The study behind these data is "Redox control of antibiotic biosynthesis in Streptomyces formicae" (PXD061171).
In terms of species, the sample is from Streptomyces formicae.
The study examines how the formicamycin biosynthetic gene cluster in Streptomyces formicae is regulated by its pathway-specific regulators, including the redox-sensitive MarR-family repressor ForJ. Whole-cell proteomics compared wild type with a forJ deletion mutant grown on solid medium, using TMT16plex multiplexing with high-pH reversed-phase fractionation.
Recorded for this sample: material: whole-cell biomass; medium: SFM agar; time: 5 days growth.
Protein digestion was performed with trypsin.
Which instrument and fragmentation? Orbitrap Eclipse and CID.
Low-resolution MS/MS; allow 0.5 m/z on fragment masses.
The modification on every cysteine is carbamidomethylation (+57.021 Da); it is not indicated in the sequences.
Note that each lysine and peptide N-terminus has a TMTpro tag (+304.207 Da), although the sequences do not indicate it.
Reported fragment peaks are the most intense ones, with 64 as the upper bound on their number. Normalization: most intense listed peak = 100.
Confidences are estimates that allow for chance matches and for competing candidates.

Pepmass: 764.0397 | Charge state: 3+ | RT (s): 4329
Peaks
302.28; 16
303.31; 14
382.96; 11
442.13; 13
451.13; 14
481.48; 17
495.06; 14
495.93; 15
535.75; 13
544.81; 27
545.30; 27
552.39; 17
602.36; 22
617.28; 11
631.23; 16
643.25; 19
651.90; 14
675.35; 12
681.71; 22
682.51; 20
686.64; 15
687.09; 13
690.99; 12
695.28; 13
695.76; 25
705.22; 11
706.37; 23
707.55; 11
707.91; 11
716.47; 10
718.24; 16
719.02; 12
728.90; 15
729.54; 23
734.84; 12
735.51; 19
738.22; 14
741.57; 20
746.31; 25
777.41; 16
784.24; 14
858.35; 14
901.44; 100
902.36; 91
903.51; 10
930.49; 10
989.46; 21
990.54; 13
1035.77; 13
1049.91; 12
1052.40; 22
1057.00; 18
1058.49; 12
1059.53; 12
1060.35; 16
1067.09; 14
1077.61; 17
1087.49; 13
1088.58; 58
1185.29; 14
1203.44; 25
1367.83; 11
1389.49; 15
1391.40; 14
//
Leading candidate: GWTGPDAVDGEPVENTWR (prob. 0.90)
Modifications: only the fixed ones
Precursor mass error: -0.6 ppm
Explained intensity: 25%
Cleavages seen: 8 of 17
Protein match: Probable phosphoketolase (KY5_7543c, A0A291QLH4)
Residues: 283-300
Neutral mass: 2289.097 Da
Residues whose order the peaks leave open: G1-G4, P5-D6, G10-E11, P12-V13, E14-W17
Assigned peaks:
687.09 y_12++
695.28 b_11++
705.22 y_5
706.37 b_4
707.55 b_4 13C
734.84 b_12-H2O++
901.44 y_7
989.46 b_7
990.54 b_7 13C
1058.49 b_17++
1087.49 y_9
1088.58 b_8